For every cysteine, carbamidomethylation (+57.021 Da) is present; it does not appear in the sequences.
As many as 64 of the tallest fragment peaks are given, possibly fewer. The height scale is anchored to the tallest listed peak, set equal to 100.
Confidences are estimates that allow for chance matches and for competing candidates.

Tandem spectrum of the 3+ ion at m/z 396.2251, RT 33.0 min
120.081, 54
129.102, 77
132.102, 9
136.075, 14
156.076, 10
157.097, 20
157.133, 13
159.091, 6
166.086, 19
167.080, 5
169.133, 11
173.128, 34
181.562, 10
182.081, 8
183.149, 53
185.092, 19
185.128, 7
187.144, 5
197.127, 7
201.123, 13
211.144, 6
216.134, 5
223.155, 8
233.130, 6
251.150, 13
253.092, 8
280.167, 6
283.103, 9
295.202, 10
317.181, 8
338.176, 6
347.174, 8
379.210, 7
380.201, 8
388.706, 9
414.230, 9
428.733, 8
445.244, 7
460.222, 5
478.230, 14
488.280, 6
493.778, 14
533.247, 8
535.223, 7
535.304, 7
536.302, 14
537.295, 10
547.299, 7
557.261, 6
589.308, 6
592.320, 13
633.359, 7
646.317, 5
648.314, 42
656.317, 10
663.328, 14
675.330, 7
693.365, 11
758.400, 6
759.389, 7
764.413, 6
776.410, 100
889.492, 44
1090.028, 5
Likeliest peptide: ISPIKCREAL
Posterior probability: 0.99
Molecular formula: C51H91N15O15S | Explained intensity: 35% | Bond coverage: 7 of 9 | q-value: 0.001 | Species: Homo sapiens | Order taken from the database: R7-A9
Peak annotations: 132.102: y1 +L; 488.280: y4 +REA; 648.314: y5 +C; 776.410: y6 +K; 388.706: y6 2+; 889.492: y7 +I; 445.244: y7 2+; 493.778: y8 2+ +P; 537.295: y9 2+ +S; 201.123: b2 +IS; 185.128: y2-H2O; 758.400: y6-H2O; 759.389: y6-NH3; 380.201: y6-NH3 2+; 280.167: b3-H2O; 173.128: a2

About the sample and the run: The analysed material came from Homo sapiens. The proteins underwent chymotrypsin digestion. Precursors were fragmented using HCD; instrument: Orbitrap Eclipse.